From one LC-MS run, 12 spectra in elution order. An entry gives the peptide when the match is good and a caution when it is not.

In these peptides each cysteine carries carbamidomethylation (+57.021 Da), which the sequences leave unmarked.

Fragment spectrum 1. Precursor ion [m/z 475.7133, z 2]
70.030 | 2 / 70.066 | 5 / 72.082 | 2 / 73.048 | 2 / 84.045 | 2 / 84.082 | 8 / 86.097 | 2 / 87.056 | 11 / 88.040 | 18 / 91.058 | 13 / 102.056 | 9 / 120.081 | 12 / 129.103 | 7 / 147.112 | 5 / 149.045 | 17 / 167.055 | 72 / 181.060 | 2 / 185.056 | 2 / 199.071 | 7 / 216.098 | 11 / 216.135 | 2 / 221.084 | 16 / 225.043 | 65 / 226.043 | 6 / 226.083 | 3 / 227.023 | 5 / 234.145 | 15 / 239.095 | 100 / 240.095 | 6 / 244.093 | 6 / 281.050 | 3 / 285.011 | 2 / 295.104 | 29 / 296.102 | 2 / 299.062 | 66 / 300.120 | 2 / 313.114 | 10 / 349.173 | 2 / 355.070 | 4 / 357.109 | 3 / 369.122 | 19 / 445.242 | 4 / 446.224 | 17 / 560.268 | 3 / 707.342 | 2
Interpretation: NEFNPN[Deamidated]SK (90%)
Precursor mass error: -2.2 ppm
Matched intensity: 20%
Residues the ladder does not order: N1-E2
What each peak is: P immonium (70.066); E-H2O immonium (84.045); K-NH3 immonium (84.082); a_1 (87.056); E immonium (102.056); F immonium (120.081); y_1-H2O (129.103); y_1 (147.112); a_2 (216.098); y_2-H2O (216.135); b_2-H2O (226.083); y_2 (234.145); b_2 (244.093); y_3 (349.173); y_4 (446.224); y_5 (560.268); y_6 (707.342)

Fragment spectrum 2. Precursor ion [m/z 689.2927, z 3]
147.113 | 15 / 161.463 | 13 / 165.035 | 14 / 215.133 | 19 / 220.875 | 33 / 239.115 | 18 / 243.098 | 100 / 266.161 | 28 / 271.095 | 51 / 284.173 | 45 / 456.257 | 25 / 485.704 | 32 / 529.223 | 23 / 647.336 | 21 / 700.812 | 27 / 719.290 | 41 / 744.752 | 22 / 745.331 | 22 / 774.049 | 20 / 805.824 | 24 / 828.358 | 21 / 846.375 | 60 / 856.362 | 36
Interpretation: [Delta:H(2)C(2)]-DEYERHNSYTCEATHK (90%)
Precursor mass error: -1.6 ppm
Matched intensity: 76%
Residues the ladder does not order: D1-E2, Y3-R5, C11-E12, A13-T14
What each peak is: y_1 (147.113); int TH (239.115); a_2 (243.098); y_2-H2O (266.161); b_2 (271.095); y_2 (284.173); y_4 (456.257); b_7 2+ (485.704); b_8 2+ (529.223); b_5 (719.290); y_6 (745.331); b_12 2+ (805.824); y_7-H2O (828.358); y_7 (846.375); b_6 (856.362)

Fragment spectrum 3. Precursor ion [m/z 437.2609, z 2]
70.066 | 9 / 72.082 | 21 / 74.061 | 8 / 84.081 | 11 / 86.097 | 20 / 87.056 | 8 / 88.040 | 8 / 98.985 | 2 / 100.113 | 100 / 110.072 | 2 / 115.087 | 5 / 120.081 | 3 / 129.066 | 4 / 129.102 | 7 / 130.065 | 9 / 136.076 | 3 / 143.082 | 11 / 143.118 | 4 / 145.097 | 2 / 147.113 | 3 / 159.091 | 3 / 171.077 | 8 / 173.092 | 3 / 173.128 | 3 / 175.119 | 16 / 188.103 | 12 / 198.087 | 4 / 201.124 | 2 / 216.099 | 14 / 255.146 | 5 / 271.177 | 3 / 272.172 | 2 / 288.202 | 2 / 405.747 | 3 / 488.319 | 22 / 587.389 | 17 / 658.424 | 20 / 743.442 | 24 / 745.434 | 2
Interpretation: NTAVSLLR (99%)
Precursor mass error: -0.8 ppm
Matched intensity: 41%
Residues the ladder does not order: N1-T2, S5-L6
What each peak is: V immonium (72.082); T immonium (74.061); L/I immonium (86.097); a_1 (87.056); y_1 (175.119); a_2 (188.103); b_2-H2O (198.087); b_2 (216.099); y_2-NH3 (271.177); y_2 (288.202); y_4 (488.319); y_5 (587.389); y_6 (658.424)

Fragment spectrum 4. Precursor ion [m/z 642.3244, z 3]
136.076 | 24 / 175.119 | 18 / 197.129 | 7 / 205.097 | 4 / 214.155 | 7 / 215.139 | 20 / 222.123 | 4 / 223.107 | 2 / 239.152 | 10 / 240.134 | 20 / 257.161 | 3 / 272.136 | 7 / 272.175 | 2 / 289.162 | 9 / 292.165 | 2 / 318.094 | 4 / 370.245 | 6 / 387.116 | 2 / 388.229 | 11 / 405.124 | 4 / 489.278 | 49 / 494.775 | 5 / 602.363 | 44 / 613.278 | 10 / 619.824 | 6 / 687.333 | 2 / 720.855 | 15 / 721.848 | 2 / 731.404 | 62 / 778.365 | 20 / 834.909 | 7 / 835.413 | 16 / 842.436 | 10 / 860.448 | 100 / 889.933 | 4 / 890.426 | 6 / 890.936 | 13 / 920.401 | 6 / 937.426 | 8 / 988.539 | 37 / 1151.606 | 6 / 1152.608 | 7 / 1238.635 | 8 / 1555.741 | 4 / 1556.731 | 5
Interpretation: KQLN[Deamidated]SDSYKEELTVNR (99%)
Precursor mass error: -1.3 ppm
Matched intensity: 91%
Residues the ladder does not order: K1-Q2, S5-D6
What each peak is: Y immonium (136.076); y_1 (175.119); int LT-H2O (197.129); int LT (215.139); b_2-H2O (239.152); b_2-NH3 (240.134); b_2 (257.161); y_2-NH3 (272.136); y_2 (289.162); int YK (292.165); int N[Deamidated]SD (318.094); b_3 (370.245); y_3 (388.229); int N[Deamidated]SDS (405.124); y_4 (489.278); y_8 2+ (494.775); y_5 (602.363); y_10 2+ (619.824); b_6 (687.333); y_12 2+ (720.855); y_6 (731.404); y_13 2+ (778.365); y_14 2+ (834.909); y_7-H2O (842.436); y_7 (860.448); y_15-H2O 2+ (889.933); y_15-NH3 2+ (890.426); y_15-NH3 2+ isotope (890.936); b_8-NH3 (920.401); b_8 (937.426); y_8 (988.539); y_9 (1151.606); y_9 isotope (1152.608); y_10 (1238.635)

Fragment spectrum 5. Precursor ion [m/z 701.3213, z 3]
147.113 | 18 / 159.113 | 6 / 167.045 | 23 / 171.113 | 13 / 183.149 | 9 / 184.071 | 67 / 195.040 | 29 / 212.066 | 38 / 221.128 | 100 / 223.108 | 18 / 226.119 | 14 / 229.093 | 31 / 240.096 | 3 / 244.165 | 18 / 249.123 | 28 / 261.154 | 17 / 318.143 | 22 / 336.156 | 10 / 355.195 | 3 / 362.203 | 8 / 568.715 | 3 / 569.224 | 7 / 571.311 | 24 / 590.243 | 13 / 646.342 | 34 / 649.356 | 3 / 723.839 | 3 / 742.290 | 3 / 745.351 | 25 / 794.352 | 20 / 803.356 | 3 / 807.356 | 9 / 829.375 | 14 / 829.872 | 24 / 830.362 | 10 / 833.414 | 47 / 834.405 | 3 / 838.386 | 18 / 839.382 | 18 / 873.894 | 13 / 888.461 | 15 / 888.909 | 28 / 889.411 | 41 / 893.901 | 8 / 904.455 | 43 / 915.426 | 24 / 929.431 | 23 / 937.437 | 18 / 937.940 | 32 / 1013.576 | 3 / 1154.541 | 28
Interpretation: NNPTADASAQQAFVTSVTNK and a calcium ion in place of two protons (+37.947 Da), position not fixed by the fragments (40%)
What each peak is: y_1 (147.113); b_2-NH3 (212.066); b_2 (229.093); y_2 (261.154); y_3 (362.203); y_6 (649.356); y_15-NH3 2+ (794.352); y_16-H2O 2+ (829.375); y_16-NH3 2+ (829.872); y_16 2+ (838.386); y_17 2+ (888.909); y_17 2+ isotope (889.411); y_18 2+ (937.437); y_18 2+ isotope (937.940)

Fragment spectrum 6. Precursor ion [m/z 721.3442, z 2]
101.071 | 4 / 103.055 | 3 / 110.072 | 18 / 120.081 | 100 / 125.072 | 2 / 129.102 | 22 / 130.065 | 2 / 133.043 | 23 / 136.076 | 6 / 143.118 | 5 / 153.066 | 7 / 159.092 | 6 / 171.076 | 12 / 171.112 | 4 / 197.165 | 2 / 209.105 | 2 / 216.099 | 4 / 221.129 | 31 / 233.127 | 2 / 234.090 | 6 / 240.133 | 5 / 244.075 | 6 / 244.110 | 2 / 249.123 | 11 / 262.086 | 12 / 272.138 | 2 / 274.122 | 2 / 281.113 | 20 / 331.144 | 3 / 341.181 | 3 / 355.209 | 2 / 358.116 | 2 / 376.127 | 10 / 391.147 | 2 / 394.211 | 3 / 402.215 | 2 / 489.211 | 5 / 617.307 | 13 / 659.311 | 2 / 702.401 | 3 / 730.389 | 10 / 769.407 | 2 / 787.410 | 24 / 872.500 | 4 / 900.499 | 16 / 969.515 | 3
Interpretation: KICSQIGLCTFD (99%)
Precursor mass error: -0.2 ppm
Matched intensity: 76%
Specificity: one end was not made by the enzyme
Residues the ladder does not order: K1-C3, S4-Q5, C9-T10, F11-D12
What each peak is: Q immonium (101.071); F immonium (120.081); C(cam) immonium (133.043); int IG-CO (143.118); int IG (171.112); int SQ (216.099); int TF-CO (221.129); int CT-CO (234.090); int CT-H2O (244.075); int TF (249.123); int CT (262.086); int IC (274.122); y_2 (281.113); int GLC (331.144); int CSQ-H2O (358.116); int CSQ (376.127); b_7 2+ (394.211); b_3 (402.215); int ICSQ (489.211); b_5 (617.307); a_6 (702.401); b_6 (730.389); b_7-H2O (769.407); b_7 (787.410); a_8 (872.500); b_8 (900.499)

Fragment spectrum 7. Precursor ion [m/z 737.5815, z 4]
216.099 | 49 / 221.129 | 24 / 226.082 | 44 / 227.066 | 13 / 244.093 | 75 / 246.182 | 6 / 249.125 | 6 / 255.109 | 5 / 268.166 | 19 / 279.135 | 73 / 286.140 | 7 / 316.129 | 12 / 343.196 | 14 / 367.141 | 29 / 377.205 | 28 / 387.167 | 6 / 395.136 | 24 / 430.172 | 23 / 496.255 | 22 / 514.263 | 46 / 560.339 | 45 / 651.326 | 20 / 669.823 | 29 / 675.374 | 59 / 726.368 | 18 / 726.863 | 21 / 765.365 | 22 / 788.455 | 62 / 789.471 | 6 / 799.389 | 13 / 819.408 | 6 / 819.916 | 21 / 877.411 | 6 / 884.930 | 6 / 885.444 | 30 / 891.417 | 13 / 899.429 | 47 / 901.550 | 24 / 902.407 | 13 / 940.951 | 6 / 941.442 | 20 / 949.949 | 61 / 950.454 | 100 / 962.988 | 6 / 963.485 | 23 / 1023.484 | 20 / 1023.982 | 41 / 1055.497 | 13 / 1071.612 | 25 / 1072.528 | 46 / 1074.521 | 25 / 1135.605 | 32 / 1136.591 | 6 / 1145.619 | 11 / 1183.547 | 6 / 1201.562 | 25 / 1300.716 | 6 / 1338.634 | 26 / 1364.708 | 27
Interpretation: [Acetyl]-SNWEAGNTFTCSVLHEGLHNHHTEK (80%)
What each peak is: a_2 (216.099); b_2-H2O (226.082); b_2-NH3 (227.066); b_2 (244.093); y_4-NH3 2+ (249.125); int WE (316.129); y_3 (377.205); int WEA (387.167); b_3 (430.172); y_4-H2O (496.255); y_4 (514.263); y_5 (651.326); y_11 2+ (669.823); y_12 2+ (726.368); y_12 2+ isotope (726.863); y_6 (765.365); y_14 2+ (819.408); y_15 2+ (899.429); y_16-H2O 2+ (940.951); y_16-NH3 2+ (941.442); y_16 2+ (949.949); y_16 2+ isotope (950.454); y_17 2+ (1023.484); y_17 2+ isotope (1023.982); y_9-NH3 (1055.497); y_9 (1072.528); y_10-H2O (1183.547); y_10 (1201.562); y_11 (1338.634)

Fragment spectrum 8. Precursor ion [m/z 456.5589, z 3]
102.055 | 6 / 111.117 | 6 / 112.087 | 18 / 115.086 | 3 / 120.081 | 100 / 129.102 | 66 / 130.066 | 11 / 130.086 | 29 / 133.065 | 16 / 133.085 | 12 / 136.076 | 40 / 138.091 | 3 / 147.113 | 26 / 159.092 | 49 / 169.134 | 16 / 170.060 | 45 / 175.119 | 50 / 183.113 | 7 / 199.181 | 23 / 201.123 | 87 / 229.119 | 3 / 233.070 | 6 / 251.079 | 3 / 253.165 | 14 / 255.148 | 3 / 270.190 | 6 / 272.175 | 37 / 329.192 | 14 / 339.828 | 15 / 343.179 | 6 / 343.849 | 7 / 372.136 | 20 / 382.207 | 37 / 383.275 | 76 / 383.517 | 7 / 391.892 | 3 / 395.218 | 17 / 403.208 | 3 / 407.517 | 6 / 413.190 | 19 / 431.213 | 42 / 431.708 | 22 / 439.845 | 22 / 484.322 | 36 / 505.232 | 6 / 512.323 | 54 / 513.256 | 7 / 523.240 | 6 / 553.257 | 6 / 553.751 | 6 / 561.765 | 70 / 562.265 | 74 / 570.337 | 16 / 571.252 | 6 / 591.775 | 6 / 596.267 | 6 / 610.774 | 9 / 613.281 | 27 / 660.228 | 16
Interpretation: LLREPVDFNNL and a calcium ion in place of two protons (+37.947 Da), position not fixed by the fragments (90%)
What each peak is: E immonium (102.055); R-NH3 immonium (112.087); F immonium (120.081); a_2 (199.181); y_2-NH3 (229.119); b_3 (383.275); b_7 2+ (431.213); a_4 (484.322); b_4 (512.323); b_9-NH3 2+ (553.257); b_9 2+ (561.765); b_9 2+ isotope (562.265); y_9 2+ (571.252); y_5 (660.228)

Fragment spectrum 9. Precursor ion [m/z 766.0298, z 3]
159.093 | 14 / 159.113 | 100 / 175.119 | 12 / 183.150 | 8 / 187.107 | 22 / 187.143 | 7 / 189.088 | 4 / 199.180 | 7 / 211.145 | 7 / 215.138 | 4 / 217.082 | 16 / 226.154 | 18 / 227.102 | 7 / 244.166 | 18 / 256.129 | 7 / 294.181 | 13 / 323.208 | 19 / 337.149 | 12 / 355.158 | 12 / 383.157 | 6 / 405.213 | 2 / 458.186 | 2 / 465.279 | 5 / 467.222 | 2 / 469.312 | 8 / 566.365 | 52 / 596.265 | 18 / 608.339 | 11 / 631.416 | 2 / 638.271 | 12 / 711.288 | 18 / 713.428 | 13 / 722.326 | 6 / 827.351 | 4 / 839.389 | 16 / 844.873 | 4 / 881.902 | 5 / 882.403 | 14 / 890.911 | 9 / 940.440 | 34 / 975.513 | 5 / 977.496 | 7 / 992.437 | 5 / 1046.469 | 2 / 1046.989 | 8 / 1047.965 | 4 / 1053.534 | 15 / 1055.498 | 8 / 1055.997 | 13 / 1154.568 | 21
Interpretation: SVSELPIMHQDWLNGKEFK with a calcium ion in place of two protons (+37.947 Da) (unlocalised) (40%)
What each peak is: W immonium (159.093); a_2 (159.113); b_2 (187.107); b_3-H2O (256.129); y_2 (294.181); y_3-H2O (405.213); y_5 (608.339); b_11 2+ (638.271); b_14 2+ (844.873); y_14-H2O 2+ (881.902); y_14-NH3 2+ (882.403); y_14 2+ (890.911); y_17 2+ (1055.498); y_17 2+ isotope (1055.997)

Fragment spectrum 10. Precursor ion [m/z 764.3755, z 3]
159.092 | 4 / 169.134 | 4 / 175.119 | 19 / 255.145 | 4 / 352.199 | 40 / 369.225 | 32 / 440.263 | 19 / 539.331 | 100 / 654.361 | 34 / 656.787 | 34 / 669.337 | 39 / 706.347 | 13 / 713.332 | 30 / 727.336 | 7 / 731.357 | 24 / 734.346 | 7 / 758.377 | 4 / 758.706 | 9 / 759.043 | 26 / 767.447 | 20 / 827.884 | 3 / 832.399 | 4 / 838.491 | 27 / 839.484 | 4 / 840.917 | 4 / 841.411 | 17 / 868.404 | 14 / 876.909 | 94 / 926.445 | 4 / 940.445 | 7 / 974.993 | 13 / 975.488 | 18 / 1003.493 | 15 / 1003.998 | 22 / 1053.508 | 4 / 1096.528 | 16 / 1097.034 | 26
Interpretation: unknown

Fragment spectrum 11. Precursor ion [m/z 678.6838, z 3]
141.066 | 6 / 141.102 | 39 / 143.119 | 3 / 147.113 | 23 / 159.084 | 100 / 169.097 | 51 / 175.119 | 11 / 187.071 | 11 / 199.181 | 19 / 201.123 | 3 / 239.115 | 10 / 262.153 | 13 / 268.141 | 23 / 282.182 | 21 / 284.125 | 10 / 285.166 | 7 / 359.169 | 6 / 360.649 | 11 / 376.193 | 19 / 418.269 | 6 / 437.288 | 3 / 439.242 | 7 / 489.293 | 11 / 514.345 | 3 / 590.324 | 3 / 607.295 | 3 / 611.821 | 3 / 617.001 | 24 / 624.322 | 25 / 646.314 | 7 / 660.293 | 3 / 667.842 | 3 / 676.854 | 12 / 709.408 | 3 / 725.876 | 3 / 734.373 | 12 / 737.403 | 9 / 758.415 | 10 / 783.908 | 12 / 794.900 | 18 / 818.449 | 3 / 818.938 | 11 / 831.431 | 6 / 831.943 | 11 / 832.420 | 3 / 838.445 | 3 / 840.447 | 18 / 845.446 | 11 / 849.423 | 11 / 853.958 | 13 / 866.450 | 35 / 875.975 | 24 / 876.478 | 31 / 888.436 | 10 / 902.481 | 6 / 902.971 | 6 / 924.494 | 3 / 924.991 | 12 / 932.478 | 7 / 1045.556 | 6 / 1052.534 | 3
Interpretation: DAPALVDLATGQEILATGIK and a calcium ion in place of two protons (+37.947 Da), position not fixed by the fragments (40%)
What each peak is: y_1 (147.113); b_2 (187.071); y_4-NH3 2+ (201.123); int PAL (282.182); b_3 (284.125); y_4 (418.269); y_13-H2O 2+ (667.842); y_13 2+ (676.854); y_14 2+ (734.373); y_15 2+ (783.908); y_16-H2O 2+ (831.431); y_16-NH3 2+ (831.943); y_16 2+ (840.447); b_9 (866.450); y_17 2+ (875.975); y_17 2+ isotope (876.478); y_18 2+ (924.494)

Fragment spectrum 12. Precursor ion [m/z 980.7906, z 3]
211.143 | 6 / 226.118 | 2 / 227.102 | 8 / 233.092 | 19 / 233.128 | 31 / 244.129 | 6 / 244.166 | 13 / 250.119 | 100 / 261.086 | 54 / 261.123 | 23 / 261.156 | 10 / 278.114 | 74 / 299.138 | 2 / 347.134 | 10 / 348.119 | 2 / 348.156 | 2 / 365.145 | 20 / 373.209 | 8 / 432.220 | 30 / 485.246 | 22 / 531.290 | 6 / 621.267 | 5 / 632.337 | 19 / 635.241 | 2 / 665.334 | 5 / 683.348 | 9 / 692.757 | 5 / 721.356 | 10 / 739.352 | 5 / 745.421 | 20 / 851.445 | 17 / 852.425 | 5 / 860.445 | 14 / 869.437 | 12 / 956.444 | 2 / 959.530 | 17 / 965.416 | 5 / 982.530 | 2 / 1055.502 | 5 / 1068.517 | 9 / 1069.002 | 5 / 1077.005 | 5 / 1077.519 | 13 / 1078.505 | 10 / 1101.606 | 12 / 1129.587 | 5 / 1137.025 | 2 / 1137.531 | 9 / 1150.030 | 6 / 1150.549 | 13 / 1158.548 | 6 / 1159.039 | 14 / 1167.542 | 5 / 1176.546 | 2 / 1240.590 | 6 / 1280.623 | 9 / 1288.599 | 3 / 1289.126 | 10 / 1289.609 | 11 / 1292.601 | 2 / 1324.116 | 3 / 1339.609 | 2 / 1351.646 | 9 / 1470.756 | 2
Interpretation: NYSPYYNTIDDLKDQIVDLTVGNNK + a calcium ion in place of two protons (+37.947 Da) (site open) (40%)
What each peak is: int PY-CO (233.128); y_2-NH3 (244.129); a_2 (250.119); b_2-NH3 (261.086); int PY (261.123); y_2 (261.156); b_2 (278.114); b_3-H2O (347.134); b_3-NH3 (348.119); int YSP (348.156); b_3 (365.145); y_7 2+ (373.209); y_4 (432.220); y_5 (531.290); y_6 (632.337); y_7 (745.421); y_8 (860.445); y_9 (959.530); y_19-NH3 2+ (1068.517); y_20-NH3 2+ (1150.030); y_20 2+ (1158.548); y_22 2+ (1288.599)

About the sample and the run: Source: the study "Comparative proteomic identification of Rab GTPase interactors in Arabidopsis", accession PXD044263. The sample derives from Arabidopsis thaliana. Conditions of this sample: strain: Col-0; material: roots; treatment: naphthyl acetic acid; dose: 5 µM; time: 3 days after treatment (17 days growth); medium: 0.3x Murashige and Skoog, 1% sucrose, liquid; extract: anti-GFP co-immunoprecipitation of crosslinked microsomes. Digestion of the proteins employed trypsin. Analysis was carried out on Q Exactive.